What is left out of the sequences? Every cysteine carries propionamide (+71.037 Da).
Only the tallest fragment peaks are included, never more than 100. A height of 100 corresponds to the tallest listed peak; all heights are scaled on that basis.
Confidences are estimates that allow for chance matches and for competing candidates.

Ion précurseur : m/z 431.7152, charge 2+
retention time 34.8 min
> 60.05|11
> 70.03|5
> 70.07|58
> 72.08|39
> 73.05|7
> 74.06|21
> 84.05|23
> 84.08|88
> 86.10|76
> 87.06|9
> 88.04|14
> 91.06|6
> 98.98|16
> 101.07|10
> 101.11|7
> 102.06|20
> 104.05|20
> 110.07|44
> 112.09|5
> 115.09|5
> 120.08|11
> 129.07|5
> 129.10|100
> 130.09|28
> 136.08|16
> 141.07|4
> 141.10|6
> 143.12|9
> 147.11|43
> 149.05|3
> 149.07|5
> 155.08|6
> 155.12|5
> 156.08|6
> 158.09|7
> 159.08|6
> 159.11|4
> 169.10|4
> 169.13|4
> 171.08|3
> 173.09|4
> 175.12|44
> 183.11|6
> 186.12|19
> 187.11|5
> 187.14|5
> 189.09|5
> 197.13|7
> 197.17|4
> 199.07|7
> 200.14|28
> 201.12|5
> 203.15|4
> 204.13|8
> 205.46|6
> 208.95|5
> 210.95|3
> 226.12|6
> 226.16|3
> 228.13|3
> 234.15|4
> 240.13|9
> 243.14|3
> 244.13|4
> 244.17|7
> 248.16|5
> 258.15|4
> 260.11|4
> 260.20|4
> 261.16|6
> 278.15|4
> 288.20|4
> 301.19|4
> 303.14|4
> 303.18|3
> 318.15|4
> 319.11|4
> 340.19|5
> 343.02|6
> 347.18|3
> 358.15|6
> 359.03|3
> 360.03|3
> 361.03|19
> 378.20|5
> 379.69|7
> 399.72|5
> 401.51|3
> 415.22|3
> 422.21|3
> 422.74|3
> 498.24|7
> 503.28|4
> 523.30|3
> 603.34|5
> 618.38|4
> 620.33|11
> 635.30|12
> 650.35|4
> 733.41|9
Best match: NIHGYMK (near certain, 98%)
Modifications: none
Formula: C38H59N11O10S
Theoretical neutral mass: 861.4167 Da
Mass error: -1.0 ppm
Backbone bonds with an ion: 5 of 6
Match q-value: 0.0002
Protein's organism: Homo sapiens
Neutral mass: 861.416 Da
Order not shown by the fragments: N1-I2
Fragment ions: Imm-K-NH3 = 84.08 | Imm-L/I = 86.10 | a1+ = 87.06 | Imm-K = 101.11 | Imm-M = 104.05 | Imm-H = 110.07 | y1-H2O+ = 129.10 | y1-NH3+ = 130.09 | Imm-Y = 136.08 | y1+ = 147.11 | a2+ = 200.14 | b2+ = 228.13 | y2+ = 278.15 | y5++ = 318.15 | b3-H2O+ = 347.18 | HGY internal = 358.15 | b4+ = 422.21 | y4+ = 498.24 | y5+ = 635.30

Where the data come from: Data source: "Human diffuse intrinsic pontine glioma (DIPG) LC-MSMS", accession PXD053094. The sample analysed here came from Homo sapiens. Recorded for this sample: material: anti-Flag immunoprecipitate from whole-cell lysate; extract: Flag affinity pull-down, SDS-PAGE gel bands. Digested with trypsin. Setup: Q Exactive HF, HCD.